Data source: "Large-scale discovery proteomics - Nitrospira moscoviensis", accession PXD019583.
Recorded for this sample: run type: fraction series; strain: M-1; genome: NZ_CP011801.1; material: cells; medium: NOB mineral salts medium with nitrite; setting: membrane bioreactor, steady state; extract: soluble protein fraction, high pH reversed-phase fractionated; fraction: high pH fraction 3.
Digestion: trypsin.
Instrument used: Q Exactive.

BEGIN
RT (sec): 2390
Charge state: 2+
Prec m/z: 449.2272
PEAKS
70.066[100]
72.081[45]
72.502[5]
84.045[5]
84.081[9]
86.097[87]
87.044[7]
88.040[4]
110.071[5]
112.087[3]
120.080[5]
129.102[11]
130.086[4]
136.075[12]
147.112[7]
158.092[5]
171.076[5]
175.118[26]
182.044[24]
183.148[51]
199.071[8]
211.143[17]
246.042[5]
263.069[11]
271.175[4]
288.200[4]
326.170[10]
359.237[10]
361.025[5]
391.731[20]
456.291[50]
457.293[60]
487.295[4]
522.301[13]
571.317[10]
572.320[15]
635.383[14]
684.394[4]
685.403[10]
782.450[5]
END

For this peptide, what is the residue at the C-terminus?
Residue: arginine (R).

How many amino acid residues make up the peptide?
It has 7 residues.

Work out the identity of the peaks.
86.10 imm. L/I; 88.04 a1+; 112.09 imm. R-NH3; 136.08 imm. Y; 158.09 y1-NH3+; 175.12 y1+; 199.07 b2-CH4SO+; 263.07 b2+; 271.18 y2-NH3+; 288.20 y2+; 359.24 y3+; 522.30 y4+; 635.38 y5+

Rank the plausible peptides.
DM(+15.99)LYALR [0.99]

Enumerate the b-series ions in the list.
b2.

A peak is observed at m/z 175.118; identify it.
The peak at m/z 175.118 is the ion y1+, which here means the last residue (R), charge 1+.

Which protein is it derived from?
DUF1844 domain-containing protein (NITMOv2_1111, A0A0K2GAC3), residues 115 to 121.